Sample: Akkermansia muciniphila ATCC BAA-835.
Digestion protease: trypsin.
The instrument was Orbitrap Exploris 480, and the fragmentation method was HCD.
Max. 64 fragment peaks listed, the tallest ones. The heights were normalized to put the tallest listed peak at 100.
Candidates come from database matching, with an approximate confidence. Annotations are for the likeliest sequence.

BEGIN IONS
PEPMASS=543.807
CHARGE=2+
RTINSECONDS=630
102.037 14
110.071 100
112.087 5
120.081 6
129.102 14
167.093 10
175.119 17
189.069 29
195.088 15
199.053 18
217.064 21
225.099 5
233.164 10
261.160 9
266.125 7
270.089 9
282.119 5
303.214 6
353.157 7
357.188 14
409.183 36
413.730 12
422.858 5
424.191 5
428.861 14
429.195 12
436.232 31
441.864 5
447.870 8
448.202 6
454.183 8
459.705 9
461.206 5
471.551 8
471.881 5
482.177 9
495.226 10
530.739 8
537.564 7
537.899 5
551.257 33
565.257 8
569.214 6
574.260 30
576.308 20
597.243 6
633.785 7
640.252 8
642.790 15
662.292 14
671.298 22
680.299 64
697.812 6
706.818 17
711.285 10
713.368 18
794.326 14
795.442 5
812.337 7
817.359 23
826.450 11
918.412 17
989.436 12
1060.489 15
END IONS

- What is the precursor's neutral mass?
  1085.599 Da, obtained as 2 × (m/z − 1.00728).

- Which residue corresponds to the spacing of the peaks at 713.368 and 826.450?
  A residue mass of 113.084, that of leucine or isoleucine (L/I), matches the observed gap of 113.082.

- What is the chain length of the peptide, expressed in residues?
  9 residues long.

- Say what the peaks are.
  110.071 imm. H, 112.087 imm. R-NH3, 120.081 imm. F, 175.119 y1, 233.164 a2, 261.160 b2, 282.119 HGS internal, 303.214 y2, 357.188 y6^2, 413.730 y7^2, 576.308 y5, 713.368 y6, 826.450 y7

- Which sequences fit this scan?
    FLLHGSEKR, probability 99%

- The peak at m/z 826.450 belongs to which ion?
  The peak at m/z 826.450 comes from y7, that is, the last 7 residues (LHGSEKR), charge 1+.

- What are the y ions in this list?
  y1, y2, y5, y6 and y7.